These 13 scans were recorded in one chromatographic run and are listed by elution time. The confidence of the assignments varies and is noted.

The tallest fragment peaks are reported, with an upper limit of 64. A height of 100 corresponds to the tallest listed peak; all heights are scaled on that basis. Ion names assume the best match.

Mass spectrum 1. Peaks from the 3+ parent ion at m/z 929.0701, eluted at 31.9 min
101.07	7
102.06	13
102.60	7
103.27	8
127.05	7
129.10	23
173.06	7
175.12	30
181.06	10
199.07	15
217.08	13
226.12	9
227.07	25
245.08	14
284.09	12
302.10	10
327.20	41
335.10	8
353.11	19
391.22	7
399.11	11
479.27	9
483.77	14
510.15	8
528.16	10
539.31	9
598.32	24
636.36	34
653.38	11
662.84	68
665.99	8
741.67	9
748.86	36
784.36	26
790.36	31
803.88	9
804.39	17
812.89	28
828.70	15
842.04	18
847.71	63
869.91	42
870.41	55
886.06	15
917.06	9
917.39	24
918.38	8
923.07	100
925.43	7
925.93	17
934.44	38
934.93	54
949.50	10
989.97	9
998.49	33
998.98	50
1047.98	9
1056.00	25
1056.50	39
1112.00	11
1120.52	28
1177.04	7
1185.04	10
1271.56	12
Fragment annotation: immonium Q = 101.07; a1 = 102.06; int. DG = 173.06; y1 = 175.12; a2 = 217.08; int. QP = 226.12; b2-18 = 227.07; b2 = 245.08; b3-18 = 284.09; b3 = 302.10; y5^2 = 327.20; y6^2 = 391.22; b4-18 = 399.11; int. PPQR = 479.27; y8^2 = 483.77; b5-18 = 528.16; y4-17 = 539.31; y10^2 = 598.32; y5-17 = 636.36; y5 = 653.38; y11^2 = 662.84; y13^2 = 748.86; y14-18^2 = 803.88; y14-17^2 = 804.39; y14^2 = 812.89; y21^3 = 828.70; y22^3 = 847.71; y15^2 = 869.91; y15^2 M+1 = 870.41; y23^3 = 886.06; precursor-18^3 = 923.07; y16-18^2 = 925.43; y16-17^2 = 925.93; y16^2 = 934.44; y16^2 M+1 = 934.93; y8-17 = 949.50; y17-17^2 = 989.97; y17^2 = 998.49; y17^2 M+1 = 998.98; y18^2 = 1056.00; y18^2 M+1 = 1056.50; y19-17^2 = 1112.00; y19^2 = 1120.52; y20^2 = 1185.04
Matches:
- EDGN[Deamidated]EEDKENQGDETQGQQPPQRR [0.90]
- EDGNEEDKENQGDETQGQQPPQRR via the M+1 peak [0.10]
Deamidation and a 13C precursor both add about 1 Da.
Error: +2.4 ppm
Share of listed intensity explained: 80%
Backbone bonds with an ion: 17 of 23
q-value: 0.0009
Source protein: Y-box-binding protein 1 (YBX1, P67809)
Precursor neutral mass: 2784.188 Da

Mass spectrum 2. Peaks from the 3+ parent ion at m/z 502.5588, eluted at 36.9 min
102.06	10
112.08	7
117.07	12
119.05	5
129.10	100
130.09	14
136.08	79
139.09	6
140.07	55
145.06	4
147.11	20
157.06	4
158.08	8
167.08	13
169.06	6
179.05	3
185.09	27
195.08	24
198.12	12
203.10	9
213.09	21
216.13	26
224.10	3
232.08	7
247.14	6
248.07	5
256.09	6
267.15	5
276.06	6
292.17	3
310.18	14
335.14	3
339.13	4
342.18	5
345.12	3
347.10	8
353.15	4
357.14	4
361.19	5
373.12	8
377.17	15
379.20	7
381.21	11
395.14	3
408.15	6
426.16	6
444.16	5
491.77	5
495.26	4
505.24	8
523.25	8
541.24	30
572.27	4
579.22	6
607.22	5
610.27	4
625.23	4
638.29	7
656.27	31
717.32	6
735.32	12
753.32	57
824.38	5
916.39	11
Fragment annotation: a1 = 102.06; int. GS-28 = 117.07; y1-18 = 129.10; y1-17 = 130.09; immonium Y = 136.08; int. GS = 145.06; y1 = 147.11; int. SK-18 = 198.12; a2 = 203.10; b2-18 = 213.09; int. SK = 216.13; int. C[Carbamidomethyl]A = 232.08; int. N[Deamidated]C[Carbamidomethyl]-28 = 248.07; int. N[Deamidated]C[Carbamidomethyl] = 276.06; y2-18 = 292.17; y2 = 310.18; int. N[Deamidated]C[Carbamidomethyl]A = 347.10; b4-18 = 357.14; int. SKY-18 = 361.19; int. PN[Deamidated]C[Carbamidomethyl] = 373.12; y6^2 = 377.17; int. SKY = 379.20; y3 = 381.21; int. C[Carbamidomethyl]AY = 395.14; int. PN[Deamidated]C[Carbamidomethyl]A = 444.16; y4 = 541.24; b6-18 = 572.27; int. PN[Deamidated]C[Carbamidomethyl]AY = 607.22; y11^2 = 638.29; y5 = 656.27; b7-18 = 735.32; y6 = 753.32; y7 = 916.39
Matches:
- ETGSSKYPN[Deamidated]C[Carbamidomethyl]AYK [0.99]
Error: +2.8 ppm
Share of listed intensity explained: 69%
Backbone bonds with an ion: 8 of 12
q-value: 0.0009
Source protein: Ribonuclease pancreatic (RNASE1, P61823)
Precursor neutral mass: 1504.655 Da

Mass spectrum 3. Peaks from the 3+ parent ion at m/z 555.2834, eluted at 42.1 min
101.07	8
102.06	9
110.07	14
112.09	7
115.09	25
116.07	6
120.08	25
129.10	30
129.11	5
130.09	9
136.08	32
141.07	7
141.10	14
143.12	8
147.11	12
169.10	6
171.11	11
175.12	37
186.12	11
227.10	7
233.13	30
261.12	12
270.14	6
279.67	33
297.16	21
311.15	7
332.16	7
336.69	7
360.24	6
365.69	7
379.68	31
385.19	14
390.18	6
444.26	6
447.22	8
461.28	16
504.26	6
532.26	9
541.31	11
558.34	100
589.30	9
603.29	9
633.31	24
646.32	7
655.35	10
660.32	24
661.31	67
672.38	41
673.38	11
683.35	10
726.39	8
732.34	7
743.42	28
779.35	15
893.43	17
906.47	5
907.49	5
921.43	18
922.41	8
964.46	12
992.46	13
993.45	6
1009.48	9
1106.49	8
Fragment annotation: immonium E = 102.06; immonium R-17 = 112.09; immonium F = 120.08; immonium Y = 136.08; y1 = 175.12; int. EP = 227.10; int. PY-28 = 233.13; int. PY = 261.12; y4^2 = 279.67; int. PYA = 332.16; y5^2 = 336.69; y2 = 360.24; b7^2 = 379.68; b4 = 385.19; y3-17 = 444.26; y3 = 461.28; b5 = 532.26; y4-17 = 541.31; y4 = 558.34; a6 = 633.31; y5-17 = 655.35; b6 = 661.31; y5 = 672.38; y6-17 = 726.39; y6 = 743.42; a8 = 893.43; y7 = 906.47; b8 = 921.43; b9 = 992.46
Matches:
- GGNRFEPYANPTK[Carbamidomethyl]R [0.90]
Error: +3.4 ppm
Share of listed intensity explained: 63%
Backbone bonds with an ion: 10 of 13
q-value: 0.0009
Source protein: Heterogeneous nuclear ribonucleoprotein M (HNRNPM, P52272)
Precursor neutral mass: 1662.828 Da

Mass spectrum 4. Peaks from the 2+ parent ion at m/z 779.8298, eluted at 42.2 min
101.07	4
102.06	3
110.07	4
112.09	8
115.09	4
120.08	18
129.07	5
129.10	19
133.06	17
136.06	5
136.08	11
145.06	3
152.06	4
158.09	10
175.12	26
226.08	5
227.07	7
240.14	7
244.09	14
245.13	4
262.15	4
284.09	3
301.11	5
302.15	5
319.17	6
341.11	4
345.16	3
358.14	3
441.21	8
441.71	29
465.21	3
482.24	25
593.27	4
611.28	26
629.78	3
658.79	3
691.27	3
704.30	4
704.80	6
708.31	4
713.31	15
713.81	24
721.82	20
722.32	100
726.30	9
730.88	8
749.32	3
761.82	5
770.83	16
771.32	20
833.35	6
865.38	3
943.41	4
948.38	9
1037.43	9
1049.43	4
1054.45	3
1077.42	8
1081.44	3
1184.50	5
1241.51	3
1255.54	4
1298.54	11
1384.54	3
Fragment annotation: immonium Q = 101.07; immonium E = 102.06; immonium R-17 = 112.09; immonium F = 120.08; immonium Y = 136.08; int. GS = 145.06; y1-17 = 158.09; y1 = 175.12; b2-18 = 226.08; b2-17 = 227.07; b2 = 244.09; y2-17 = 245.13; y2 = 262.15; b3-17 = 284.09; b3 = 301.11; y3-17 = 302.15; y3 = 319.17; b4-17 = 341.11; b4 = 358.14; y7^2 = 441.71; y4-17 = 465.21; y4 = 482.24; y5-18 = 593.27; y5 = 611.28; y11^2 = 629.78; y13-18^2 = 713.31; y13-17^2 = 713.81; y13^2 = 722.32; y6 = 726.30; precursor-18^2 = 770.83; precursor-17^2 = 771.32; b8 = 833.35; y7-17 = 865.38; b9 = 948.38; y9-17 = 1037.43; a10 = 1049.43; y9 = 1054.45; b10 = 1077.42; y10-17 = 1184.50; y11-17 = 1241.51; y12-17 = 1298.54; b13 = 1384.54
Matches:
- DQGGFGDRN[Deamidated]EYGSR [0.99]
Error: +0.4 ppm
Share of listed intensity explained: 77%
Backbone bonds with an ion: 12 of 13
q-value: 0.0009
Source protein: Far upstream element-binding protein 2 (KHSRP, Q92945)
Precursor neutral mass: 1557.645 Da

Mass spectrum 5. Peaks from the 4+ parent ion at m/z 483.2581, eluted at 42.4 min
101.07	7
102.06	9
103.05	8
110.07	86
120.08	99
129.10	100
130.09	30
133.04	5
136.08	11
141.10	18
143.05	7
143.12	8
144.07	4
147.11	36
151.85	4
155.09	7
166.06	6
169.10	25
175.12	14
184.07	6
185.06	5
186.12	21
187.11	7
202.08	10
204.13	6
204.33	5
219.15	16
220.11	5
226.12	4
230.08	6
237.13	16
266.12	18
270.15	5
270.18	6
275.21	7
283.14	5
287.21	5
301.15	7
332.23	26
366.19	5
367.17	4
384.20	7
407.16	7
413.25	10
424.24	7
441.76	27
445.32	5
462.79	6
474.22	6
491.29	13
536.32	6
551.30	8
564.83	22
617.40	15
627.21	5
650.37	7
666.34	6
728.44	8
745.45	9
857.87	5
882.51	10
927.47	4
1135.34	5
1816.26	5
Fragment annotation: immonium Q = 101.07; immonium E = 102.06; immonium H = 110.07; immonium F = 120.08; y1-18 = 129.10; y1-17 = 130.09; y1 = 147.11; a2 = 202.08; b2 = 230.08; int. VH = 237.13; int. HQ = 266.12; int. QTA-18 = 283.14; int. QTA = 301.15; y2 = 332.23; int. FVH = 384.20; y7^2 = 441.76; y3 = 445.32; y8^2 = 491.29; y9^2 = 564.83; y5 = 617.40; y6-17 = 728.44; y6 = 745.45; y7 = 882.51
Matches:
- NDTKEDVFVHQTAIK[Carbamidomethyl]K [0.75]
Precursor neutral mass: 1929.003 Da

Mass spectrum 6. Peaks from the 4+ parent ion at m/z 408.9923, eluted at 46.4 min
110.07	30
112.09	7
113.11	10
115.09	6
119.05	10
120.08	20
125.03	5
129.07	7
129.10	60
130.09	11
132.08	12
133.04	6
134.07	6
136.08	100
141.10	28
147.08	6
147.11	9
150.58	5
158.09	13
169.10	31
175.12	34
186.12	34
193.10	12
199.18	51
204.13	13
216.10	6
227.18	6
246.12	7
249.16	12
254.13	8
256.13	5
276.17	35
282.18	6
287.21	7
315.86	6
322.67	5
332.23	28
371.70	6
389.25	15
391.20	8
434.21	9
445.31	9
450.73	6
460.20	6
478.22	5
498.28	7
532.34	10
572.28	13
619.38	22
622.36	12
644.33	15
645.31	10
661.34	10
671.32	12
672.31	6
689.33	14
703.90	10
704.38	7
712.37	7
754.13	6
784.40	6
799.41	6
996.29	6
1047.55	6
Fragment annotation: immonium R-17 = 112.09; y1-18 = 129.10; y1-17 = 130.09; immonium Y = 136.08; y1 = 147.11; a2 = 199.18; b2 = 227.18; int. PGT = 256.13; y2 = 332.23; int. YNR = 434.21; y3 = 445.31; y4 = 532.34; y5 = 619.38; y11^2 = 622.36; y12^2 = 703.90
Matches:
- LLYNRPGTVSSLK[Carbamidomethyl]K [0.75]
Precursor neutral mass: 1631.940 Da

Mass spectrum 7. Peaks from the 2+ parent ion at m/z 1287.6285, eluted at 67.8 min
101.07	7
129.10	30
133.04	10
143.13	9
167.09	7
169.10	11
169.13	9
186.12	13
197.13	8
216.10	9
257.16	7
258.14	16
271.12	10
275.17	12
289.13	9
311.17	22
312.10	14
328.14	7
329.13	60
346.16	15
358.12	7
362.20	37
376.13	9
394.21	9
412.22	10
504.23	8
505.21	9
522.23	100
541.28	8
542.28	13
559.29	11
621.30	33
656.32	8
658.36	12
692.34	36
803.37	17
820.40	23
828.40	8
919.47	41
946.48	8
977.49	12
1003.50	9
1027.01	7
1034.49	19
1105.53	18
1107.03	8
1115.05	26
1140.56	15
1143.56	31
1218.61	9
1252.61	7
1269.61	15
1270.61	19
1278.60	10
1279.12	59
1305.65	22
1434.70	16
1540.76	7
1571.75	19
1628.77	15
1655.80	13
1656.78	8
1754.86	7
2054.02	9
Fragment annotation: immonium Q = 101.07; y1-18 = 129.10; a1 = 133.04; int. PV-28 = 169.13; int. PV = 197.13; int. NT = 216.10; y2-18 = 257.16; y2-17 = 258.14; y2 = 275.17; int. PVN = 311.17; b2-18 = 328.14; b2-17 = 329.13; b2 = 346.16; int. C[Carbamidomethyl]SQ-18 = 358.12; y3 = 362.20; int. C[Carbamidomethyl]SQ = 376.13; int. PVNT = 412.22; y4-18 = 504.23; y4-17 = 505.21; y4 = 522.23; b4 = 542.28; int. PVNTF = 559.29; y5 = 621.30; b5 = 656.32; int. PVNTFV = 658.36; y6 = 692.34; y7-17 = 803.37; y7 = 820.40; b14^2 = 828.40; y8 = 919.47; b17^2 = 977.49; b8 = 1003.50; b18^2 = 1027.01; y9 = 1034.49; y10 = 1105.53; b19^2 = 1107.03; y20^2 = 1115.05; b9 = 1140.56; y11 = 1218.61; b10 = 1269.61; b10 M+1 = 1270.61; precursor-17^2 = 1279.12; y12 = 1305.65; y13 = 1434.70; b13 = 1540.76; y14 = 1571.75; b15 = 1754.86
Matches:
- C[Carbamidomethyl]K[Carbamidomethyl]PVNTFVHESLADVQAVC[Carbamidomethyl]SQK [0.60]
- [Carbamidomethyl]-C[Carbamidomethyl]KPVNTFVHESLADVQAVC[Carbamidomethyl]SQK [0.15]
The site of the modification is ambiguous.
Precursor neutral mass: 2573.242 Da

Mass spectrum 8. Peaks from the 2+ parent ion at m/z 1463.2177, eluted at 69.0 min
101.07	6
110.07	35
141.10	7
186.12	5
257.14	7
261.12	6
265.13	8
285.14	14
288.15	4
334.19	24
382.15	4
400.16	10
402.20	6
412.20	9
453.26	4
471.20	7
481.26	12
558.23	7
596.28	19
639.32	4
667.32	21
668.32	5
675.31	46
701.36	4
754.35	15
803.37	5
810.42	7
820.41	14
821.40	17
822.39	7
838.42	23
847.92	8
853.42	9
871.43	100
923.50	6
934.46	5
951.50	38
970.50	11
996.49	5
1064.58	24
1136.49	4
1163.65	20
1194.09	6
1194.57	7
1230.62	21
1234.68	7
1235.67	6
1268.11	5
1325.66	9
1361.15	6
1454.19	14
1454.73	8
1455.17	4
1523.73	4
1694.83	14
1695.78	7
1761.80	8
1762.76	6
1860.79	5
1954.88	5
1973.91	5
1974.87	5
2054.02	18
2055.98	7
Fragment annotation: immonium Q = 101.07; immonium H = 110.07; int. HF-28 = 257.14; int. PY = 261.12; int. HF = 285.14; int. PVH = 334.19; int. HFD = 400.16; b4 = 402.20; int. HFDA = 471.20; int. PVHF = 481.26; int. PVHFD = 596.28; int. PVHFDA = 667.32; y6 = 675.31; b13-17^2 = 754.35; b7-18 = 821.40; b7-17 = 822.39; y8-18 = 853.42; y8 = 871.43; b8-18 = 934.46; y9 = 970.50; b21^2 = 1194.57; y11 = 1230.62; b11 = 1235.67; b22^2 = 1268.11; b23^2 = 1325.66; b24^2 = 1361.15; precursor-18^2 = 1454.19; b15 = 1695.78; y16 = 1761.80; y18 = 1973.91
Matches:
- TTQANK[Carboxymethyl]HIIVAC[Carbamidomethyl]EGNPYVPVHFDASV [0.40]
Precursor neutral mass: 2924.421 Da

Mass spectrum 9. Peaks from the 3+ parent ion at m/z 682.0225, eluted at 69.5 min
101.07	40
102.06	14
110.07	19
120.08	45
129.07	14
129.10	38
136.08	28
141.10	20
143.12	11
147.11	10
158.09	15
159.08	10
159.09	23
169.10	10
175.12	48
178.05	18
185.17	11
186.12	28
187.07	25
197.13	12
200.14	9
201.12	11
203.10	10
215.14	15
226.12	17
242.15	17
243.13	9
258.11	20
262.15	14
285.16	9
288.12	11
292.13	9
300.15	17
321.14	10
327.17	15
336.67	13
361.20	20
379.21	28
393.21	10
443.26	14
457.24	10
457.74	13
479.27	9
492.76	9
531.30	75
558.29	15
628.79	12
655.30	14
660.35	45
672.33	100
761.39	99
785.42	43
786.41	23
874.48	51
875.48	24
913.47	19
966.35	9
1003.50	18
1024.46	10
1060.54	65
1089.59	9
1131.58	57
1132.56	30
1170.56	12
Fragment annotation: immonium Q = 101.07; immonium E = 102.06; int. AG = 129.07; y1-17 = 158.09; b1 = 159.08; immonium W = 159.09; y1 = 175.12; int. GK = 186.12; int. GE = 187.07; int. LT-18 = 197.13; int. LT = 215.14; int. IQ = 242.15; int. EL = 243.13; int. AGE = 258.11; int. TEG = 288.12; int. GEL = 300.15; b3-17 = 327.17; b6^2 = 336.67; y2 = 361.20; b7^2 = 393.21; b4 = 443.26; b8^2 = 457.24; b9^2 = 492.76; y4 = 531.30; b5 = 558.29; b6-17 = 655.30; y5 = 660.35; b6 = 672.33; y6 = 761.39; b7 = 785.42; y7 = 874.48; b8 = 913.47; y9 = 1060.54; y10 = 1131.58; b11 = 1170.56
Matches:
- [Carbamidomethyl]-TGKVDNIQAGELTEGIWR [0.40]
- TGK[Carbamidomethyl]VDNIQAGELTEGIWR [0.35]
The site of the modification is ambiguous.
Precursor neutral mass: 2043.046 Da

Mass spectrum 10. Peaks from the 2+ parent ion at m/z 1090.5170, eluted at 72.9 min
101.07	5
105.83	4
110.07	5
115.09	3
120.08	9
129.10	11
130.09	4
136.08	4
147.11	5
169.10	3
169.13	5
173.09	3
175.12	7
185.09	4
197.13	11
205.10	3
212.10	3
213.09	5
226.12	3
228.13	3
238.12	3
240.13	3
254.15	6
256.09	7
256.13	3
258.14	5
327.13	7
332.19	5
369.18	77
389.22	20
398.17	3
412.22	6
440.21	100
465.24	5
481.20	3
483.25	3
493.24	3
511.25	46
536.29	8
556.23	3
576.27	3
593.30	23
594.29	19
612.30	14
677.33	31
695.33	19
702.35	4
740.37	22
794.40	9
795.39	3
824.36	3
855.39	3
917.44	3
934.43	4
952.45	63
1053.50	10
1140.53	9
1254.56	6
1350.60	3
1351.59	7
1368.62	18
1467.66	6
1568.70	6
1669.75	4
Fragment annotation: immonium Q = 101.07; immonium F = 120.08; y1-18 = 129.10; y1-17 = 130.09; y1 = 147.11; a2 = 169.13; int. AT = 173.09; int. PD-28 = 185.09; b2 = 197.13; int. FG = 205.10; int. PD = 213.09; b3 = 254.15; y2-17 = 258.14; y3 = 332.19; b4 = 369.18; y4 = 389.22; a5 = 412.22; b5 = 440.21; a6 = 483.25; b6-18 = 493.24; b6 = 511.25; y5 = 536.29; y6-17 = 576.27; y6 = 593.30; b7-18 = 594.29; b7 = 612.30; b8-18 = 695.33; y7 = 740.37; b9-18 = 794.40; y8 = 855.39; y9-18 = 934.43; y9 = 952.45; y10 = 1053.50; y11 = 1140.53; y12 = 1254.56; y13-18 = 1350.60; y13-17 = 1351.59; y13 = 1368.62; y14 = 1467.66
Matches:
- [Delta:H(2)C(2)]-IGGDAATTVNNSTPDFGFGGQK [0.90]
Error: +0.6 ppm
Share of listed intensity explained: 82%
Backbone bonds with an ion: 19 of 21
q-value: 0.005
Source protein: Far upstream element-binding protein 2 (KHSRP, Q92945)
Precursor neutral mass: 2179.019 Da

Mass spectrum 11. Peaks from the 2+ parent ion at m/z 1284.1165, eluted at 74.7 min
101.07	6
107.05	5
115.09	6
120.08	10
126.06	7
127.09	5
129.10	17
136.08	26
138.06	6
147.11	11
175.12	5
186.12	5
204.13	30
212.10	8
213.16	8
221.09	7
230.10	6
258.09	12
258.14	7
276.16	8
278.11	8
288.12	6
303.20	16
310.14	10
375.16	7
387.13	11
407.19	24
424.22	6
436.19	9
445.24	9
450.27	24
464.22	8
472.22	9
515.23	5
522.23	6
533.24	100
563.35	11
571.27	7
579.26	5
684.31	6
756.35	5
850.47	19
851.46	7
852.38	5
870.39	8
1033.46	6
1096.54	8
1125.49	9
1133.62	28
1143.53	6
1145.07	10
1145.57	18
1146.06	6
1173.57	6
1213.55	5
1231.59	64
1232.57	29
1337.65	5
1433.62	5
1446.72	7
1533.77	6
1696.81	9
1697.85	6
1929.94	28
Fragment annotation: immonium Q = 101.07; immonium F = 120.08; y1-18 = 129.10; immonium Y = 136.08; y1 = 147.11; y2-18 = 186.12; y2 = 204.13; int. GGP = 212.10; b2 = 221.09; int. VGT = 258.14; b3 = 278.11; int. GTE = 288.12; y3 = 303.20; int. PPD = 310.14; b4 = 375.16; int. PPPD = 407.19; y4 = 450.27; b5 = 472.22; y5 = 563.35; int. PSVGTE = 571.27; b7 = 684.31; y8 = 850.47; b9-18 = 852.38; b9 = 870.39; b10 = 1033.46; y21^2 = 1096.54; y11 = 1133.62; y22^2 = 1145.07; y22^2 M+1 = 1145.57; y23^2 = 1173.57; b14 = 1433.62; y15 = 1533.77
Matches:
- YGGPPPDSVYSGQQPSVGTEIFVGK via the M+1 peak [0.50]
- YGGPPPDSVYSGQQ[Deamidated]PSVGTEIFVGK [0.20]
- YGGPPPDSVYSGQ[Deamidated]QPSVGTEIFVGK [0.20]
Source protein: Heterogeneous nuclear ribonucleoprotein Q (SYNCRIP, O60506)
Precursor neutral mass: 2566.218 Da (M+1 peak)

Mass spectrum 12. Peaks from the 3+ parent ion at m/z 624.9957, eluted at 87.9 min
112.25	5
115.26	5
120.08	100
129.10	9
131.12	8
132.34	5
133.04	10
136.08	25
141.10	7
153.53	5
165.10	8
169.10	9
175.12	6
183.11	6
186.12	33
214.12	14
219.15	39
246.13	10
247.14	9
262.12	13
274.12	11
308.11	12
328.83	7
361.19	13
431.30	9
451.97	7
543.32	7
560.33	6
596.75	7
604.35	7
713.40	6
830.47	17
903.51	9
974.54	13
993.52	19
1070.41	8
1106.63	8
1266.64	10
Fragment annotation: immonium F = 120.08; y1-18 = 129.10; immonium C(cam) = 133.04; immonium Y = 136.08; int. NV-28 = 186.12; int. NV = 214.12; a2 = 219.15; int. C[Carbamidomethyl]L-28 = 246.13; b2 = 247.14; int. FN = 262.12; int. C[Carbamidomethyl]L = 274.12; int. FC[Carbamidomethyl] = 308.11; b3 = 361.19; y3 = 431.30; y4-17 = 543.32; y4 = 560.33; y7 = 830.47; y8 = 993.52; y9 = 1106.63; y10 = 1266.64
Matches:
- VFNVFC[Carbamidomethyl]LYGNVEK[Carbamidomethyl]VK [0.65]
- VFNVFC[Carbamidomethyl]LYGNVEKVK[Carbamidomethyl] [0.05]
The site of the modification is ambiguous.
Precursor neutral mass: 1871.965 Da

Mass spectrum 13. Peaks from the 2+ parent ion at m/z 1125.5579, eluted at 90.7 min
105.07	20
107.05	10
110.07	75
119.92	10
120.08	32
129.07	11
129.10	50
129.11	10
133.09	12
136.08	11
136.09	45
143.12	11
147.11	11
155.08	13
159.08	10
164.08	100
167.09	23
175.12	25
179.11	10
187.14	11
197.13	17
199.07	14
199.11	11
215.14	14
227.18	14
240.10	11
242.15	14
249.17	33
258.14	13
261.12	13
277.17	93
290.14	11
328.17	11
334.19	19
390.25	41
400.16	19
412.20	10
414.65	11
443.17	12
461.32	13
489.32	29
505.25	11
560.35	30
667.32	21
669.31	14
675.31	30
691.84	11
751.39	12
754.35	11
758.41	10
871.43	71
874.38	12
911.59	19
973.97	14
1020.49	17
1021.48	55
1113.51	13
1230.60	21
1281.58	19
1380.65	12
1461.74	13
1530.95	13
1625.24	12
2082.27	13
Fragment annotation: immonium H = 110.07; immonium F = 120.08; immonium Y = 136.08; a1 = 136.09; int. AS = 159.08; b1 = 164.08; int. II = 227.18; a2 = 249.17; y3-18 = 258.14; int. PY = 261.12; b2 = 277.17; int. PVH = 334.19; b3 = 390.25; int. HFD = 400.16; a4 = 461.32; b4 = 489.32; b5 = 560.35; int. PVHFDA = 667.32; y6 = 675.31; y8 = 871.43; b9 = 1020.49; y11 = 1230.60
Matches:
- [Delta:H(2)C(2)]-HIIVAC[Carbamidomethyl]EGNPYVPVHFDASV [0.40]
Precursor neutral mass: 2249.101 Da

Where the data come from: Species in the dataset: Escherichia coli and Homo sapiens. The study presents Orthogonal Organic Phase Separation (OOPS), a method that enriches RNA-binding proteins from the interface of an acid guanidinium-phenol-chloroform extraction, for proteomics. It is applied to human cell lines and E. coli, including UV-crosslinked versus non-crosslinked samples and a cell-cycle arrest model. Experimental condition: strain: HEK-293; material: cells; method: Q Exactive, data-dependent HCD, unlabeled. Digestion: trypsin. Frag. method: HCD.